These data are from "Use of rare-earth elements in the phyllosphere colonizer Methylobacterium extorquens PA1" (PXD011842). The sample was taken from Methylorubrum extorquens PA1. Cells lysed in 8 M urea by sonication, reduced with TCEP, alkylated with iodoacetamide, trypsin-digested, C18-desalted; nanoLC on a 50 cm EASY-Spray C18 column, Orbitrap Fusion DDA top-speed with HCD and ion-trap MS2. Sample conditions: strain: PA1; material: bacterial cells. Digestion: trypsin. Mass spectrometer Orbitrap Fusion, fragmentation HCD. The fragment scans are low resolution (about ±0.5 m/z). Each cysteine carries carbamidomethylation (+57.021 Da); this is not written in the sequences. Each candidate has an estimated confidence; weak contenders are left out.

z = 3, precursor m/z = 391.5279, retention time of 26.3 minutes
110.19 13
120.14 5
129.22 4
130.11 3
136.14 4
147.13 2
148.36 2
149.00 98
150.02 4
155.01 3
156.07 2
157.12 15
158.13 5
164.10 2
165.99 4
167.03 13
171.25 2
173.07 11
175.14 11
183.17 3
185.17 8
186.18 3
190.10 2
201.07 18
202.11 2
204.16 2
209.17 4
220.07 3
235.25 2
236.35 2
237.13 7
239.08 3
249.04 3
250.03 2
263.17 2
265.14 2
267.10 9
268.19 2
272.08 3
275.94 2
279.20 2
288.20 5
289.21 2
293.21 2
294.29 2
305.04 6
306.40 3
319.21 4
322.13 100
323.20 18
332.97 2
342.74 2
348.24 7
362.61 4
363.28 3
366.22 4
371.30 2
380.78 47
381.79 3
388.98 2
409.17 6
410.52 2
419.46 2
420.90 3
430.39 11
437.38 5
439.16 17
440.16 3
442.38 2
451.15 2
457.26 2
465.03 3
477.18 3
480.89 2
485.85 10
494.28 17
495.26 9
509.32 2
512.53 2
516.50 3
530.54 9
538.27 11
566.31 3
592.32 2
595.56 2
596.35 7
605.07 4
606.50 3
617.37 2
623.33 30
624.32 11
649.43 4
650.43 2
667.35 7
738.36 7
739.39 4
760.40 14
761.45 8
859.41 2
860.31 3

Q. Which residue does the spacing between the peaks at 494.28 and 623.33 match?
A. The spacing comes out at 129.05. That corresponds to glutamate (E), residue mass 129.04.

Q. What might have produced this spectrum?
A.
#1 IAEVHEGDFR: 99%

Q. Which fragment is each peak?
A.
110.19 → imm. H
120.14 → imm. F
157.12 → a2 or y1-H2O
175.14 → y1
185.17 → b2
322.13 → y2
380.78 → y6^2
430.39 → y7^2
485.85 → y8-H2O^2
494.28 → y4
530.54 → y9^2
623.33 → y5
624.32 → y5 isotope
760.40 → y6
761.45 → y6 isotope
859.41 → y7